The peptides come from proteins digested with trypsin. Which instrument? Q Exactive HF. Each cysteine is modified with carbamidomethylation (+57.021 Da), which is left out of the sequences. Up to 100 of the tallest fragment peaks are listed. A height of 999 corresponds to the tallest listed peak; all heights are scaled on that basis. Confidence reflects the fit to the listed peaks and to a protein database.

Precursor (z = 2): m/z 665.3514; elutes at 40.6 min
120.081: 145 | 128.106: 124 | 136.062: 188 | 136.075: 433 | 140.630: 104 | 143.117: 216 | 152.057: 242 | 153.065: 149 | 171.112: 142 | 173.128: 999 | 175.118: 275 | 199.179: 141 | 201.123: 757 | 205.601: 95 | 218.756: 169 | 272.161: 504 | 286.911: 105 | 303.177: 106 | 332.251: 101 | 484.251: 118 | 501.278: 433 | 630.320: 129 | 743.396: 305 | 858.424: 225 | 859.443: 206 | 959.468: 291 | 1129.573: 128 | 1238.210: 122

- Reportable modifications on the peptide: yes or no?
  No, there is none to report.

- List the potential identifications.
  TVAVTDLEPTGAR, 99%

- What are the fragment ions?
  int VA-CO 143.117, int VA 171.112, a2 173.128, y1 175.118, b2 201.123, b3 272.161, y3 303.177, y5-NH3 484.251, y5 501.278, y6 630.320, y7 743.396, y8 858.424, y9 959.468, y11 1129.573

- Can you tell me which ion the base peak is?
  Identity of m/z 173.128: a2 - the first 2 residues (TV), charge 1+, minus CO.

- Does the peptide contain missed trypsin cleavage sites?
  No site was missed.